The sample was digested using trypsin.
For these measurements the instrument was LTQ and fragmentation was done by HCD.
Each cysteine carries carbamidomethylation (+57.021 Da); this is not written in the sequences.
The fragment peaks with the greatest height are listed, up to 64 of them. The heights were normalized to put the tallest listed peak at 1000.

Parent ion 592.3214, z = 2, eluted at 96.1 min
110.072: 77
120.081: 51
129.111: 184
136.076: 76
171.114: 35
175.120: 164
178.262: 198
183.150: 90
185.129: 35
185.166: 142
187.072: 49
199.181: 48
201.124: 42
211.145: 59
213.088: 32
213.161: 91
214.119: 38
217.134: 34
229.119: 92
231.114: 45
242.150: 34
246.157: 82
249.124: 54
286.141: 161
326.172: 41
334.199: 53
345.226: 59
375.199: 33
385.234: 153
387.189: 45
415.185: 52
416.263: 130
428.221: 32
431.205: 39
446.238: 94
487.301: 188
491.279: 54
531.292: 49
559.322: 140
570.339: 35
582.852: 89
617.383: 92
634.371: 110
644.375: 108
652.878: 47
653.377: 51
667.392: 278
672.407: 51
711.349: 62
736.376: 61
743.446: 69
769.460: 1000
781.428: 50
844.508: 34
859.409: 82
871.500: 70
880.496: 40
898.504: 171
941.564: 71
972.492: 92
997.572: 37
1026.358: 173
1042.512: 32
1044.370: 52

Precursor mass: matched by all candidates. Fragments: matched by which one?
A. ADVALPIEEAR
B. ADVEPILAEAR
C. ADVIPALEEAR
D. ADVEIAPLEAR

Option B: ADVEPILAEAR. Matched b and y ions per candidate: 7 for A, 13 for B, 7 for C and 10 for D.

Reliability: 99%
Peak annotations:
* 175.120 = y1
* 187.072 = b2
* 246.157 = y2
* 286.141 = b3
* 326.172 = VEP internal
* 375.199 = y3
* 385.234 = y7++
* 387.189 = a4
* 415.185 = b4
* 446.238 = y4
* 559.322 = y5
* 672.407 = y6
* 769.460 = y7
* 880.496 = y8-H2O
* 898.504 = y8
* 997.572 = y9